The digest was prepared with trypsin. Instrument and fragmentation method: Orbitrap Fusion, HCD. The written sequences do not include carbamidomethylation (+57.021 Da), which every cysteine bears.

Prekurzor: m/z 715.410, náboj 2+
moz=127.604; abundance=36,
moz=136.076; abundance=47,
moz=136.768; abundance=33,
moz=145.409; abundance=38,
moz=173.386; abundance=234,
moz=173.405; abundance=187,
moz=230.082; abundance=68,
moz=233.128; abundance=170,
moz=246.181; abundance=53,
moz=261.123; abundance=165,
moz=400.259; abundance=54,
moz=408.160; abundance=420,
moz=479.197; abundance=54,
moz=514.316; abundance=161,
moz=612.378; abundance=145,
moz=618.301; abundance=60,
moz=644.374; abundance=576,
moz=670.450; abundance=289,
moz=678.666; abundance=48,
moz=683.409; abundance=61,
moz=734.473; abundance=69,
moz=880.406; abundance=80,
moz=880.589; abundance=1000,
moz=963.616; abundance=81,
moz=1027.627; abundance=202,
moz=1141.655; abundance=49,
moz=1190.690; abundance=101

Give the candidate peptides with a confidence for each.
AAPYM[+15.9949]PIPITIVK - 99%

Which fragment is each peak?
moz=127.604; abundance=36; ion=unknown,
moz=136.076; abundance=47; ion=Imm-Y,
moz=136.768; abundance=33; ion=unknown,
moz=145.409; abundance=38; ion=unknown,
moz=173.386; abundance=234; ion=unknown,
moz=173.405; abundance=187; ion=unknown,
moz=230.082; abundance=68; ion=unknown,
moz=233.128; abundance=170; ion=int. PY-CO,
moz=246.181; abundance=53; ion=y2,
moz=261.123; abundance=165; ion=int. PY,
moz=400.259; abundance=54; ion=unknown,
moz=408.160; abundance=420; ion=int. PYM[+15.9949],
moz=479.197; abundance=54; ion=int. APYM[+15.9949],
moz=514.316; abundance=161; ion=y9(2+),
moz=612.378; abundance=145; ion=y11-CH4SO(2+),
moz=618.301; abundance=60; ion=int. PYM[+15.9949]PI,
moz=644.374; abundance=576; ion=y11(2+),
moz=670.450; abundance=289; ion=y6,
moz=678.666; abundance=48; ion=unknown,
moz=683.409; abundance=61; ion=precursor-CH4SO(2+),
moz=734.473; abundance=69; ion=unknown,
moz=880.406; abundance=80; ion=unknown,
moz=880.589; abundance=1000; ion=y8,
moz=963.616; abundance=81; ion=unknown,
moz=1027.627; abundance=202; ion=y9,
moz=1141.655; abundance=49; ion=unknown,
moz=1190.690; abundance=101; ion=y10

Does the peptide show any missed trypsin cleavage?
No, none.